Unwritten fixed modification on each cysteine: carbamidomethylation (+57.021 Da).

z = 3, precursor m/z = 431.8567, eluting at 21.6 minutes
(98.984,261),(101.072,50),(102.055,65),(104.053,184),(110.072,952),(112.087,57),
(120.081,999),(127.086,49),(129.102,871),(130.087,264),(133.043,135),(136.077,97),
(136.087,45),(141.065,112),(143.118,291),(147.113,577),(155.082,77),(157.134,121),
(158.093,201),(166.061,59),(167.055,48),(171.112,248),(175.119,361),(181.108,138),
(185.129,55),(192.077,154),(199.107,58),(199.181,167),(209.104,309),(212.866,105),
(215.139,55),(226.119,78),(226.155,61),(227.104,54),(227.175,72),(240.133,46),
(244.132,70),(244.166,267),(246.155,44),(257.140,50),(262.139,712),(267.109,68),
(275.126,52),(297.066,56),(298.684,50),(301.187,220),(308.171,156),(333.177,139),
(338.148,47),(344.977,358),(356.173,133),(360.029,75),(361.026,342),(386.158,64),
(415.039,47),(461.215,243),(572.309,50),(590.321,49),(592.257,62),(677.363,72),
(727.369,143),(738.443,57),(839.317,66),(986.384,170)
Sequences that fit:
- VAHFCSMCGPK (prob. 99%)
Formula: C54H84N16O15S3
Precursor error: +1.4 ppm
Matched intensity: 57%
Cleavages seen: 8 of 10
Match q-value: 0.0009
Measured neutral mass: 1292.548 Da
Order taken from the database: V1-A2, C5-S6
Fragment annotation: 104.05 is imm. M; 110.07 is imm. H; 120.08 is imm. F; 127.09 is int GP-CO; 129.10 is y1-H2O; 130.09 is y1-NH3; 133.04 is imm. C(cam); 143.12 is a2; 147.11 is y1; 155.08 is int GP; 171.11 is b2; 181.11 is int AH-CO; 209.10 is int AH; 226.16 is y2-H2O; 244.17 is y2; 301.19 is y3; 308.17 is b3; 356.17 is int AHF; 461.22 is y4; 592.26 is y5; 839.32 is y7; 986.38 is y8

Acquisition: Material from Hyphomicrobium sp. MC8b was analysed. Experimental condition: strain: MC8b; material: cells; medium: mineral minimal medium; time: exponential phase; genome: PRJEB40967. The sample was digested using trypsin. MS/MS acquired on Q Exactive HF.